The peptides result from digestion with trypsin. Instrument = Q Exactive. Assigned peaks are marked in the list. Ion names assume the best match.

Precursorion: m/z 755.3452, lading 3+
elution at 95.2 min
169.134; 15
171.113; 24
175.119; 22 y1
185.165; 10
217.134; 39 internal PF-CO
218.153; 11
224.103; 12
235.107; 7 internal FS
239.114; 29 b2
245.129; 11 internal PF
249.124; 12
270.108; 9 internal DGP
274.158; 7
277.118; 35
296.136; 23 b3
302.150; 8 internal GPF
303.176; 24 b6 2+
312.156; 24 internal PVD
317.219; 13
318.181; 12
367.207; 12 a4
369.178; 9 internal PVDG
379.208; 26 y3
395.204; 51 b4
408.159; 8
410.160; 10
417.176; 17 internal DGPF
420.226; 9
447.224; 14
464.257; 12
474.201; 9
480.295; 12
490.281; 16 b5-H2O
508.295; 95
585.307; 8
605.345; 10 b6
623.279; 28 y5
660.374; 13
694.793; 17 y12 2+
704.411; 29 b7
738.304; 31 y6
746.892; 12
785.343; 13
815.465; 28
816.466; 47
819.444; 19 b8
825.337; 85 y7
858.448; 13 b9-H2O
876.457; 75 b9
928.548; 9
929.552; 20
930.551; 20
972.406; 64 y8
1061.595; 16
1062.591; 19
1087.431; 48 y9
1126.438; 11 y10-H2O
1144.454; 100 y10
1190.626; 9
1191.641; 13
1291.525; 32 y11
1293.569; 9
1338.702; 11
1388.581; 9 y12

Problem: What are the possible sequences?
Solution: THGVLPVDGPFGDFSDDEGFR
Confidence: 99%

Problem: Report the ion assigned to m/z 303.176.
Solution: You are looking at b6 2+ at m/z 303.176, which corresponds to the first 6 residues (THGVLP), charge 2+.

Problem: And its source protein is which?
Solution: Citrate (Pro-3S)-lyase (Pden_0799, A1B067), residues 237 to 257.

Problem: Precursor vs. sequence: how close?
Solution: The mass error is -1.9 ppm, as the calculated m/z is 755.3467.